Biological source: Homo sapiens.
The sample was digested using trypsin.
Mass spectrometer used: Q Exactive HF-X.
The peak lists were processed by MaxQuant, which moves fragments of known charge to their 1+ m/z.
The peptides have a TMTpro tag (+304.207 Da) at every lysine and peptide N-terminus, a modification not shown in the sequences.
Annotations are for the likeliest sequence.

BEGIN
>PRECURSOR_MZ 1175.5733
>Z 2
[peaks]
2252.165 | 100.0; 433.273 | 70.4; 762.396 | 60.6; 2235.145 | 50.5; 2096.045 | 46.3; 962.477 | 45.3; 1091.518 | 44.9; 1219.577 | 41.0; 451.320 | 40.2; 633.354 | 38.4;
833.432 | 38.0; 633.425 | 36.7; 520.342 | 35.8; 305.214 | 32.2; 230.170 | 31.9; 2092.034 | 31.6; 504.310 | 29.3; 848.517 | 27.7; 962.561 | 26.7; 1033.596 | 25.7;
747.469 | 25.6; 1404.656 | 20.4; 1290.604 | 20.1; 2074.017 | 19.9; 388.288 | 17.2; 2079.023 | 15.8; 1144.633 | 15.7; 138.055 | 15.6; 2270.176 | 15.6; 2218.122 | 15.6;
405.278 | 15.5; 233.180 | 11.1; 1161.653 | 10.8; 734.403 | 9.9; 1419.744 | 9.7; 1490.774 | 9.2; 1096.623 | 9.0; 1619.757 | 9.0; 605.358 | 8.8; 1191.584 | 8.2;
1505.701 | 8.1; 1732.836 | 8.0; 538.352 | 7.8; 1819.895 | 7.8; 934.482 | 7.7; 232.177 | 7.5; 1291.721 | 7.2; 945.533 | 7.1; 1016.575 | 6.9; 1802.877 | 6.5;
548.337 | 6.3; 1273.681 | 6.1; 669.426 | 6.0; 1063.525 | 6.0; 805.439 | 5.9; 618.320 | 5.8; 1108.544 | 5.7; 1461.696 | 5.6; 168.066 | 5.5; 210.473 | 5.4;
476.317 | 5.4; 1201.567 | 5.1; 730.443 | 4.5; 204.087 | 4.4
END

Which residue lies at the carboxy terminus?
Residue: lysine (K).

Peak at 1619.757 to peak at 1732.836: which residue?
Peak-to-peak difference 113.079; matches leucine or isoleucine (L/I), residue mass 113.084.

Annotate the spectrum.
- b_1, 433.273
- b_4, 762.396
- b_6, 962.477
- b_7, 1091.518
- b_8, 1219.577
- y_1, 451.320
- b_3, 633.354
- b_5, 833.432
- y_3-H3PO4, 633.425
- y_2-H3PO4, 520.342
- whole tag, 305.214
- b_2, 504.310
- y_5-H3PO4, 848.517
- y_6-H3PO4, 962.561
- y_7-H3PO4, 1033.596
- y_4-H3PO4, 747.469
- b_10, 1404.656
- b_9, 1290.604
- a_1, 405.278
- y_8-H3PO4, 1161.653
- a_4, 734.403
- y_10-H3PO4, 1419.744
- y_11-H3PO4, 1490.774
- b_12, 1619.757
- a_3, 605.358
- a_8, 1191.584
- b_11, 1505.701
- b_13, 1732.836
- y_14-H3PO4, 1819.895
- a_6, 934.482
- a_7, 1063.525
- a_5, 805.439
- y_2, 618.320
- a_2, 476.317
- b_8-H2O, 1201.567

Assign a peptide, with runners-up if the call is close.
  QAEEAEEQANTNLS[Phospho]K (prob. 99%)

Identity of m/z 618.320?
The ion observed at m/z 618.320 is y_2. It represents the last 2 residues (SK), charge 1+.

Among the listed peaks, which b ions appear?
b1, b2, b3, b4, b5, b6, b7, b8, b9, b10, b11, b12 and b13.